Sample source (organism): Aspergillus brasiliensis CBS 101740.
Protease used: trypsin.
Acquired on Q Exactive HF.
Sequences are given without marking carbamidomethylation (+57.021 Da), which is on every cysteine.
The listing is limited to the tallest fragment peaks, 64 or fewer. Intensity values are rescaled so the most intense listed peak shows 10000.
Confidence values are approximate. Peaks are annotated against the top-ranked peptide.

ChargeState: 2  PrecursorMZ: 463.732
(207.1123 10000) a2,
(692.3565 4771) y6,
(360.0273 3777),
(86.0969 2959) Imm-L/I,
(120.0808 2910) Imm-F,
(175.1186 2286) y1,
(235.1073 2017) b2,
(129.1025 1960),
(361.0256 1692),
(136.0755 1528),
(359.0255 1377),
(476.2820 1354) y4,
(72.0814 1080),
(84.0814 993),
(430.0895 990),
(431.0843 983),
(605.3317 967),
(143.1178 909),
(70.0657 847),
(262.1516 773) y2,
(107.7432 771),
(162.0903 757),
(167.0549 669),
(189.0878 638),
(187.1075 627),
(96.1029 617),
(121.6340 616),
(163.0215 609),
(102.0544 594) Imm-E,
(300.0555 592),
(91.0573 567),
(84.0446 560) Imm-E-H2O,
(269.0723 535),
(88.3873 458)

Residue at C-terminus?
R = arginine.

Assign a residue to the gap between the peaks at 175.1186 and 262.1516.
A gap of 87.0330 fits serine (S), residue mass 87.0320.

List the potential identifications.
#1 SFSETLSR: confident

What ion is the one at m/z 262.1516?
The ion y2 accounts for m/z 262.1516: the last 2 residues (SR), charge 1+.

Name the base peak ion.
Assignment for m/z 207.1123: a2, i.e. the first 2 residues (SF), charge 1+, minus CO.

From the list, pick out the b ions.
b2.